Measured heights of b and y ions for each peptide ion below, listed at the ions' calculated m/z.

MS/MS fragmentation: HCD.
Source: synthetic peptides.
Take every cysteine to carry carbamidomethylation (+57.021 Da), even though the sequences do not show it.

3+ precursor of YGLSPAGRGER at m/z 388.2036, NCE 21
175.119	10	y1
221.092	100	b2
334.176	10	b3
371.701	180	y7^2
415.217	340	y8^2
471.759	400	y9^2
500.270	999	y10^2

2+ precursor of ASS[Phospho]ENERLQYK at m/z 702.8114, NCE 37
147.113	889	y1
159.076	160	b2
310.176	999	y2
438.235	100	y3
475.756	140	y7^2
540.278	250	y8^2
551.319	100	y4
707.420	230	y5
836.462	300	y6
950.505	440	y7
1079.548	749	y8

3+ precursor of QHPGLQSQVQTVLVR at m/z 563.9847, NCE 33
175.119	240	y1
266.125	150	b2
267.145	10	b5^2
274.187	120	y2
331.174	130	b6^2
358.227	20	y6^2
374.690	110	b7^2
387.271	300	y3
420.199	20	b4
438.720	140	b8^2
486.340	290	y4
488.254	80	b9^2
533.283	180	b5
552.283	20	b10^2
587.388	849	y5
661.342	180	b6
712.915	30	y13^2
715.446	999	y6
748.374	90	b7
814.515	430	y7
876.432	170	b8
942.573	50	y8
975.501	50	b9
1029.605	70	y9

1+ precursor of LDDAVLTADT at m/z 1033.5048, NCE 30
120.066	40	y1
229.118	90	b2
235.092	120	y2
306.130	50	y3
344.145	460	b3
407.177	100	y4
415.182	999	b4
514.251	699	b5
520.261	100	y5
627.335	120	b6
728.383	80	b7

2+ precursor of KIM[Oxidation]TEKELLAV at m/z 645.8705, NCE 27
118.086	102	y1
189.123	375	y2
242.186	125	b2
302.207	114	y3
374.207	11	b6^2
389.222	250	b3
415.292	34	y4
438.728	148	b7^2
490.269	68	b4
495.270	556	b8^2
551.812	942	b9^2
581.823	23	y10^2
587.331	999	b10^2
619.312	318	b5
747.407	182	b6
801.472	34	y7
876.450	182	b7
902.519	91	y8
989.534	340	b8
1049.555	204	y9
1102.618	227	b9
1162.639	91	y10
1173.655	34	b10

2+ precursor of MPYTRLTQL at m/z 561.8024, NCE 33
132.102	80	y1
229.101	50	b2
260.160	30	y2
392.164	50	b3
496.282	350	y8^2
630.393	40	y5
649.313	30	b5
731.441	350	y6
762.397	30	b6
863.444	70	b7
894.504	739	y7
991.557	999	y8

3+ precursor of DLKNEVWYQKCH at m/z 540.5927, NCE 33
156.077	999	y1
222.605	20	y3^2
229.118	210	b2
300.653	50	b5^2
316.107	529	y2
357.213	60	b3
368.166	270	y5^2
443.227	30	b7^2
444.202	400	y3
461.205	250	y6^2
471.256	240	b4
510.740	100	y7^2
572.261	270	y4
575.261	50	y8^2
600.299	370	b5
632.282	270	y9^2
696.330	290	y10^2
699.367	270	b6
732.851	10	b11^2
735.324	440	y5
752.872	20	y11^2
885.446	70	b7
921.404	220	y6
1020.472	30	y7

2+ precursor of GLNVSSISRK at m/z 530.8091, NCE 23
147.113	86	y1
171.113	86	b2
285.156	400	b3
384.224	171	b4
388.735	57	y7^2
390.246	86	y3
445.756	542	y8^2
471.256	143	b5
502.298	86	y9^2
590.362	428	y5
677.394	999	y6
776.462	200	y7
890.505	171	y8

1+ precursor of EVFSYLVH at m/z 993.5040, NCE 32
156.077	999	y1
229.118	230	b2
255.145	619	y2
368.229	330	y3
376.187	180	b3
463.219	190	b4
531.293	170	y4
618.325	110	y5
626.282	230	b5
739.366	250	b6
765.393	80	y6
838.435	60	b7

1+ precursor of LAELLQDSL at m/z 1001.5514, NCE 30
132.102	40	y1
185.128	250	b2
219.134	50	y2
314.171	999	b3
427.255	739	b4
462.219	160	y4
540.339	150	b5
575.304	70	y5
668.398	50	b6
783.425	40	b7
870.457	30	b8

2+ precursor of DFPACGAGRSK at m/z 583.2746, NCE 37
147.113	30	y1
234.145	30	y2
263.103	120	b2
360.155	60	b3
368.182	220	y7^2
403.701	130	y8^2
431.193	10	b4
447.267	80	y4
452.227	999	y9^2
518.305	90	y5
525.761	60	y10^2
575.326	589	y6
735.357	969	y7
806.394	729	y8
903.447	689	y9